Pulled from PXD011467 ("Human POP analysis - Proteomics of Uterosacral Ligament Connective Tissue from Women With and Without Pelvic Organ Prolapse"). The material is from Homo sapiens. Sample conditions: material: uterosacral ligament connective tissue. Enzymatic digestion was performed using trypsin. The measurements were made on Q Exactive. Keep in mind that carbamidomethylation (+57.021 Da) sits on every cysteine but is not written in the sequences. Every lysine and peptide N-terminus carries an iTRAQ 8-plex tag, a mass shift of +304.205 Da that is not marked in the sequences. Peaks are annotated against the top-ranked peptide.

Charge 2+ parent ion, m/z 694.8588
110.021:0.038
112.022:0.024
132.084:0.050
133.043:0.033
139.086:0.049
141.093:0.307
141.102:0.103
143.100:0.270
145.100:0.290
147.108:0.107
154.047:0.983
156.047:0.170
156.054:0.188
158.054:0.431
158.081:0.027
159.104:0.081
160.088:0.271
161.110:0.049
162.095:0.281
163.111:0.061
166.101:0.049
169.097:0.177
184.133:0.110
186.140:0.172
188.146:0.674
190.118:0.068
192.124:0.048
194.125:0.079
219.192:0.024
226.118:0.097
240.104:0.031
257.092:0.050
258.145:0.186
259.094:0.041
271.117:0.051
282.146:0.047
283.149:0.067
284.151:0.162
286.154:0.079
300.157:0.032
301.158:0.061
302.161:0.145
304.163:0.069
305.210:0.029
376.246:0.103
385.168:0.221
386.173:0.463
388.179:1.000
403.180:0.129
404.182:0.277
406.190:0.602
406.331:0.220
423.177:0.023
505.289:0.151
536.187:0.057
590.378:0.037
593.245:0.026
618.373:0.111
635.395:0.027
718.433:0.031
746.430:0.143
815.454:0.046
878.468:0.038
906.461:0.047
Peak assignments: 133.043: imm(C(cam)); 258.145: y_3; 305.210: tag ion; 376.246: b_1; 505.289: b_2; 590.378: a_3; 618.373: b_3; 718.433: a_4; 746.430: b_4; 878.468: a_5; 906.461: b_5
Shortlist:
1. AELQCPQPAA, 0.65
Observed mass: 1387.703 Da